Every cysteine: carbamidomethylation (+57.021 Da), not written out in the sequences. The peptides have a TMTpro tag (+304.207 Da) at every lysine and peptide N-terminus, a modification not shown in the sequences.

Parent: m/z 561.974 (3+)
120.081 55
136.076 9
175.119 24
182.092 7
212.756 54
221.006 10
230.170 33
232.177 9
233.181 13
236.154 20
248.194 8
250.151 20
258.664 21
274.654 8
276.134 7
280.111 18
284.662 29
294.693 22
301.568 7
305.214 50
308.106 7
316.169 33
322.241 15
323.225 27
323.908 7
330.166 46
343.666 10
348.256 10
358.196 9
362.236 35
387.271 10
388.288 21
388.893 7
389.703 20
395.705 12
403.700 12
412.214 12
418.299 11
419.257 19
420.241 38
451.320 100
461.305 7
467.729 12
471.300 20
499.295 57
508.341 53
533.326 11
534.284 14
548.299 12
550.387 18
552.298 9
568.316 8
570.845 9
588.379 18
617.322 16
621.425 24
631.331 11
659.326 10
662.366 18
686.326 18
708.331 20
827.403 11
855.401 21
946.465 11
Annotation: 451.32 -> y1, 508.34 -> y2, 621.43 -> y3, 362.24 -> b1, 499.30 -> b2, 250.15 -> b2++, 659.33 -> b3, 330.17 -> b3++, 403.70 -> b4++, 467.73 -> b5++, 471.30 -> a2, 631.33 -> a3, 120.08 -> imm. F, 305.21 -> cleaved tag
Suggested sequence: GHCFQELGK
Estimated probability: 99%
Elemental formula: C62[13C]14H120N16[15N]4O20S
Monoisotopic mass: 1682.9060 Da
Bond coverage: 8 of 8
Measured neutral mass: 1682.900 Da
Order taken from the database: none

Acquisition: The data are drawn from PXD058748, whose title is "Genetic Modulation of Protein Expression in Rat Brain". organism=Rattus norvegicus. Recorded for this sample: material: whole brain. Peptides were produced with trypsin as the protease. Instrument: Orbitrap Fusion (fragmentation by HCD).